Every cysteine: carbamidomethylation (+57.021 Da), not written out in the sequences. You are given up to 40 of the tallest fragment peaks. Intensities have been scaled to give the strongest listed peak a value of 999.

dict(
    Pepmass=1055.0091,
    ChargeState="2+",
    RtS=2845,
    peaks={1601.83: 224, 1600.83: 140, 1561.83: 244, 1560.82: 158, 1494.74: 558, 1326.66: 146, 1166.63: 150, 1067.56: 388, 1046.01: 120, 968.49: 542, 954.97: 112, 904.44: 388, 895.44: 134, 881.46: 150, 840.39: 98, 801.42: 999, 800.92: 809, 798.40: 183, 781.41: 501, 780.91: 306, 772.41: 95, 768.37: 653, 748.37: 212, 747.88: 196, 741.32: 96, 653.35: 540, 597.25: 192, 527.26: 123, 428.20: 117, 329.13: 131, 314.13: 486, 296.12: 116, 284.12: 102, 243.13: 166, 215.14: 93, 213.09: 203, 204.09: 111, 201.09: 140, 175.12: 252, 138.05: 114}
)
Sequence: EATPDTPACVVSLN[+0.9840]GNHAVR (99%)
Chemical formula: C87H141N27O32S | Calculated monoisotopic mass: 2107.9957 Da | Precursor error: +3.8 ppm | Share of listed intensity explained: 59% | Bond coverage: 12 of 19 | Protein's organism: Homo sapiens | Precursor neutral mass: 2108.004 Da | Order not fixed by the main ion series: E1-A2, P4-D5, P7-A8, G15-V19
Peaks accounted for: 768.37 is y7, 1494.74 is y14, 968.49 is y9, 653.35 is y6, 314.13 is internal TPD, 1067.56 is y10, 904.44 is y17^2, 175.12 is y1, 748.37 is y14^2 iso1, 213.09 is internal PD, 747.88 is y14^2, 597.25 is b6-18, 798.40 is y15^2, 1166.63 is y11, 881.46 is y8, 1326.66 is y12, 201.09 is b2, 895.44 is y17-18^2, 329.13 is internal PAC, 527.26 is internal PACVV, 428.20 is internal PACV, 296.12 is internal TPD-18, 954.97 is y18^2, 284.12 is b3-18

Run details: Species of origin: Homo sapiens. Conditions of this sample: material: ejaculated spermatozoa. Acquired with HCD fragmentation.